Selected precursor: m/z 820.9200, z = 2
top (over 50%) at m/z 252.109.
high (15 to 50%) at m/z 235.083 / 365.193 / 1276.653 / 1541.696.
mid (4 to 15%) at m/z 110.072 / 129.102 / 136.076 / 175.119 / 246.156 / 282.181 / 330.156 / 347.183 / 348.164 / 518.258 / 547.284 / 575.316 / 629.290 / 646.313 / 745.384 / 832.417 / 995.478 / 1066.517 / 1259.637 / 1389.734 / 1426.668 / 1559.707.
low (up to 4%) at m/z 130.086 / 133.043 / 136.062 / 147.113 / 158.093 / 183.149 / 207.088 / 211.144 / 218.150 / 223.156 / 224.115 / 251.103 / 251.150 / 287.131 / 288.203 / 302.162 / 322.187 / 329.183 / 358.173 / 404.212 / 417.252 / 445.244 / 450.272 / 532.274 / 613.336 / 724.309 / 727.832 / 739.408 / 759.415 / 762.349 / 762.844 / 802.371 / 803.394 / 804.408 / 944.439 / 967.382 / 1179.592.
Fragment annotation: 110.072 is imm H; 129.102 is y1-H2O; 130.086 is y1-NH3; 136.076 is imm Y; 147.113 is y1; 183.149 is int LP-CO; 211.144 is int LP; 218.150 is y2; 223.156 is int HL-CO; 224.115 is a2; 235.083 is b2-NH3; 251.103 is int YS; 251.150 is int HL; 252.109 is b2; 282.181 is int PLA; 329.183 is y3-H2O; 347.183 is b3-H2O; 348.164 is b3-NH3; 365.193 is b3; 404.212 is y4; 445.244 is int PLAY; 518.258 is y5; 532.274 is int PLAYS; 629.290 is y6-NH3; 646.313 is y6; 745.384 is y7; 832.417 is y8; 995.478 is y9; 1066.517 is y10; 1179.592 is y11; 1259.637 is y12-NH3; 1276.653 is y12; 1389.734 is y13
Shortlist:
- NHLPLAYSVQNGEAK (99%)
PTMs: none | Monoisotopic mass: 1639.8318 Da | Protein: SFRICE_019526 (LOC118268857, A0A2H1VDG5) | Protein positions: 347-361 | Taxon: Spodoptera frugiperda | Residues the ladder does not order: N1-H2, G12-E13

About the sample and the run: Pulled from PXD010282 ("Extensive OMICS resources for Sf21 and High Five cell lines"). Organisms in this study: Spodoptera frugiperda and Trichoplusia ni. Experimental condition: strain: Sf21; material: cells; extract: tryptic peptides, high pH reversed-phase prefractionated; method: MaxQuant Andromeda peak list, HCD FTMS. Digestion of the proteins employed trypsin. Fragment peaks have been charge-reduced to 1+ wherever their charge could be determined.